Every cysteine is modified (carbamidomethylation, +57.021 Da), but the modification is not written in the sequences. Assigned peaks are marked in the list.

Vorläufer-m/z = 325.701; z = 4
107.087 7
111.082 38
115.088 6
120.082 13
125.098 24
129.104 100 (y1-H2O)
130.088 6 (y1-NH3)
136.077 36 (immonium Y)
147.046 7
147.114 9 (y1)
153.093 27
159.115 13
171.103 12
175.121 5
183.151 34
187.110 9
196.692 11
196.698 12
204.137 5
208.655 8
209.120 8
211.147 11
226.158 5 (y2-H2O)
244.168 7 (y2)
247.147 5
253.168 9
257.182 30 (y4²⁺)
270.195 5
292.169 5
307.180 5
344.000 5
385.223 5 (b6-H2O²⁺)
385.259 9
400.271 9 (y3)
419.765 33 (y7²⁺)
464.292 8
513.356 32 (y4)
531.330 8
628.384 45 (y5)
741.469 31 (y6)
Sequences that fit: {"[Acetyl]-KYKPLDLRPK": "95%"}
Mods: acetylation on the N-terminus | Cleavages seen: 7 of 9 | Source protein: Large ribosomal subunit protein uL29 (RPL35, P42766) | Taxon: Homo sapiens | Precursor neutral mass: 1298.775 Da | Residues whose order the peaks leave open: K1-K3

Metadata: The biological source of the sample is Homo sapiens. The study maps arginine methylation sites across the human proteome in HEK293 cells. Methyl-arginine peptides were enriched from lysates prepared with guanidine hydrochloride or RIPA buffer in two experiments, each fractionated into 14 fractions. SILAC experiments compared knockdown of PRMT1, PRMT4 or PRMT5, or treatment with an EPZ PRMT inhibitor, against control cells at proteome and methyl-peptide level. The sample: strain: HEK293; material: cells; fraction: 02. Enzymatic digestion was performed using trypsin. Acquired with HCD fragmentation.